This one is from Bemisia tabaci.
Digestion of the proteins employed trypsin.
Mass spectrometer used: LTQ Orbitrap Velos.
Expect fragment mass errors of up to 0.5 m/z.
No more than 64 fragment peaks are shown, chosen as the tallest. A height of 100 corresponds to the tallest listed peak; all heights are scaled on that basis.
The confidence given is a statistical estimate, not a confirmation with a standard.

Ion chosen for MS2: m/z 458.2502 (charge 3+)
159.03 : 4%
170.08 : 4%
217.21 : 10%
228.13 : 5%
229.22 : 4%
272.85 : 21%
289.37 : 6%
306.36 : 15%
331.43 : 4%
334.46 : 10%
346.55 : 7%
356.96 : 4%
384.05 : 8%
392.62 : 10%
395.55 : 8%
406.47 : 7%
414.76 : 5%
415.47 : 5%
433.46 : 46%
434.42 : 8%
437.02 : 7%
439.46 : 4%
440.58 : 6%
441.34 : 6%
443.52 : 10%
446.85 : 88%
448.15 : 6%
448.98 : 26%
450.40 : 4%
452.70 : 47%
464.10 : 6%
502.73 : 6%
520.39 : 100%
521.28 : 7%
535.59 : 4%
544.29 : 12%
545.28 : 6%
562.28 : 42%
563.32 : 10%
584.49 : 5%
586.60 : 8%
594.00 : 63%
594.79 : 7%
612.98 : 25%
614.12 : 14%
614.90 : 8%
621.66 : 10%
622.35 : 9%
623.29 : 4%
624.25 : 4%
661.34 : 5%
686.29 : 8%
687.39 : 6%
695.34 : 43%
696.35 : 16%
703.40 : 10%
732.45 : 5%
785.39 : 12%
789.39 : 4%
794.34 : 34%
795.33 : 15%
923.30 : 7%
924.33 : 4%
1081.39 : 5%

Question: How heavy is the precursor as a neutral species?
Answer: 1371.729 Da; that is (m/z − 1.00728) times 3.

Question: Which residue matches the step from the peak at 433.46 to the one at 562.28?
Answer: The residue mass of glutamate (E) is 129.04, which matches the gap of 128.82.

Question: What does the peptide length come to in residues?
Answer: Length: 12 residues.

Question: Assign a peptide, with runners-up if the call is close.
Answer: WFLHGAVESAKK
Certainty: firm
Next best: none found

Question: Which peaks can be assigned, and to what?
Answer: {"217.21": "y4^2+", "306.36": "a2", "331.43": "y6^2+", "334.46": "b2", "356.96": "b6^2+", "395.55": "y8^2+", "406.47": "b7^2+", "433.46": "y4", "434.42": "y4 13C", "452.70": "precursor-H2O^3+", "464.10": "y9^2+", "520.39": "y10^2+", "544.29": "y5-H2O", "545.28": "y5-H2O 13C", "562.28": "y5", "563.32": "y5 13C", "584.49": "b4", "594.00": "y11^2+", "661.34": "y6", "732.45": "y7", "789.39": "y8"}

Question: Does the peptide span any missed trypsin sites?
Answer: After K11; 1 in total.

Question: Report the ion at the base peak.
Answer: For m/z 520.39, the assignment is y10^2+: the last 10 residues (LHGAVESAKK), charge 2+.

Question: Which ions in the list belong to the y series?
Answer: y4, y5, y6, y7, y8, y9, y10 and y11.

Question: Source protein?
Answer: Carboxylic ester hydrolase (coe2, B3SST2), residues 361 to 372.